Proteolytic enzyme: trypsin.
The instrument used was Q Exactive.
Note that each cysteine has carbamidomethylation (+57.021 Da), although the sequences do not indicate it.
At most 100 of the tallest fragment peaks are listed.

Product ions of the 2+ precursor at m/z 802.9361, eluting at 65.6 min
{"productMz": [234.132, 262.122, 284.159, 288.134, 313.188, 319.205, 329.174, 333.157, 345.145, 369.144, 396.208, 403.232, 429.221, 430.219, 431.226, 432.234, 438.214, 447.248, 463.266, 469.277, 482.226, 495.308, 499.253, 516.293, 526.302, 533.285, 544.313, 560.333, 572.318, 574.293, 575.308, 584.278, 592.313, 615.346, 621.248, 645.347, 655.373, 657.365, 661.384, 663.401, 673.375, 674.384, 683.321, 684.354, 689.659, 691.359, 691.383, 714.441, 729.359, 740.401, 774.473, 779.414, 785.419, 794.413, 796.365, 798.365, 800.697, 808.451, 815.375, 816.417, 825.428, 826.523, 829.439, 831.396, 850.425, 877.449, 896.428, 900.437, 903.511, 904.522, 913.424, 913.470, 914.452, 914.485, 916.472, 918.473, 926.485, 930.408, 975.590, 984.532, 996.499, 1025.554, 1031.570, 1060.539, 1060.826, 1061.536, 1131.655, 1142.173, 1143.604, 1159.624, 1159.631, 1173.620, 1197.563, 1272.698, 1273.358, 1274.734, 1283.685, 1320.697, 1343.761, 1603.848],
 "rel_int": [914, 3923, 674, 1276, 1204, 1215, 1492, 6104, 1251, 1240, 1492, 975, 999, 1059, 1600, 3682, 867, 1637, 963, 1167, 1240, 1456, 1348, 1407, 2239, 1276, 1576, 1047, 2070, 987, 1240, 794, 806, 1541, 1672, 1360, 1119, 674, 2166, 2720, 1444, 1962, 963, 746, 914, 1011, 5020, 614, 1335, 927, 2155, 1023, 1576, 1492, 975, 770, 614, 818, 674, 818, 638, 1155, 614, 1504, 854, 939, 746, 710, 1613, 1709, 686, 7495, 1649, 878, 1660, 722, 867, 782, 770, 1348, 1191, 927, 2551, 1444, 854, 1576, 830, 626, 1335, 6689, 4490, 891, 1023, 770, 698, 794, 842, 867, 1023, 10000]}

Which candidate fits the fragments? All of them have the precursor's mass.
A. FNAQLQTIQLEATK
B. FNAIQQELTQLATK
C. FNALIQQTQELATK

B, namely FNAIQQELTQLATK. b and y ions matched: 9 for A, 13 for B and 7 for C.

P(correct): 99%
What each peak is:
262.122  b2
313.188  int AIQ
333.157  b3
429.221  b4-NH3
499.253  int IQQE
516.293  y9++
560.333  y5
574.293  b5
661.384  y6
684.354  b6-H2O
774.473  y7
794.413  parent-NH3++
831.396  b7
903.511  y8
904.522  y8 13C
926.485  b8-H2O
1031.570  y9
1159.631  y10
1272.698  y11
1343.761  y12